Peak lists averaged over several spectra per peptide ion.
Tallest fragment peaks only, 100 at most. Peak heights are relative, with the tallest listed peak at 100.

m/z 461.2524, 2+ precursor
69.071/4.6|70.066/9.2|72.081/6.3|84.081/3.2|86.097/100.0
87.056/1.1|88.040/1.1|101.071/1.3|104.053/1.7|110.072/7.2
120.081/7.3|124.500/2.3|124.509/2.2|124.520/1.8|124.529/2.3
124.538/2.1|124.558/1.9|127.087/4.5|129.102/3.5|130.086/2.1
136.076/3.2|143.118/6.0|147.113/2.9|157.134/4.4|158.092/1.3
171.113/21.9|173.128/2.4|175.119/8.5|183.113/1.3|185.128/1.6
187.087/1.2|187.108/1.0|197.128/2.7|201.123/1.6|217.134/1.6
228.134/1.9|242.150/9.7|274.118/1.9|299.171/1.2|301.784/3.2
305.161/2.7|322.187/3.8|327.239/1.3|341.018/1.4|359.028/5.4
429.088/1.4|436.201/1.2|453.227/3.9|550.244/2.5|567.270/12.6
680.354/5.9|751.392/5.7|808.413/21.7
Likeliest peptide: IGALNMFR
Confidence: 99%
Modified residues: none | Matched intensity: 72% | Source protein: Bicyclomycin resistance protein (bcr, P28246) | Species: Escherichia coli | Order not shown by the fragments: none
Ion assignments:
imm L/I 86.097
imm N 87.056
imm M 104.053
imm F 120.081
a2 143.118
internal AL-CO 157.134
y1-NH3 158.092
b2 171.113
y1 175.119
internal AL 185.128
internal LN 228.134
b3 242.150
internal ALN 299.171
y2-NH3 305.161
y2 322.187
y3-NH3 436.201
y3 453.227
y4-NH3 550.244
y4 567.270
y5 680.354
y6 751.392
y7 808.413

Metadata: The sample comes from Escherichia coli. Fragmentation mode: HCD.